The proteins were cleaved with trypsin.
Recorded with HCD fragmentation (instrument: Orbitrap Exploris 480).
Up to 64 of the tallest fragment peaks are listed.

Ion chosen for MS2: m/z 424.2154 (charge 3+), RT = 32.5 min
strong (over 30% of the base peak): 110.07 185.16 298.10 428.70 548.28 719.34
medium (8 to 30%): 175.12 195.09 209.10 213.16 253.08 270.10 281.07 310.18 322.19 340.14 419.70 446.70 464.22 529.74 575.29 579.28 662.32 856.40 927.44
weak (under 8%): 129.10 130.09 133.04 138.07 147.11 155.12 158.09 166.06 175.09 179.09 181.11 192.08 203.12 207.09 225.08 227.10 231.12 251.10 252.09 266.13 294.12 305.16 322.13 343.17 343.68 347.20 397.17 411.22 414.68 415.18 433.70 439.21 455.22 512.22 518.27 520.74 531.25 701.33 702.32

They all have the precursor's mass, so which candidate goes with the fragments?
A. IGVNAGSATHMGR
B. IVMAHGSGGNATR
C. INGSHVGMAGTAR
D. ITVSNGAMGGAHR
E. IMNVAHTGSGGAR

B: IVMAHGSGGNATR.

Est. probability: 99%
Interpreted peaks: 110.07: imm. H | 158.09: y1-NH3+ | 175.12: y1+ | 181.11: int AH-CO | 185.16: a2+ | 195.09: int HG | 203.12: int VM-CO | 209.10: int AH | 213.16: b2+ | 231.12: int VM | 266.13: int AHG | 305.16: b6++ | 340.14: int MAH | 347.20: y3+ | 397.17: int MAHG | 419.70: y9-H2O++ | 428.70: y9++ | 439.21: int VMAH | 455.22: y10-H2O++ | 464.22: y10++ | 518.27: y5+ | 520.74: y11-H2O++ | 529.74: y11++ | 575.29: y6+ | 579.28: y12++ | 662.32: y7+ | 701.33: y8-H2O+ | 702.32: y8-NH3+ | 719.34: y8+ | 856.40: y9+ | 927.44: y10+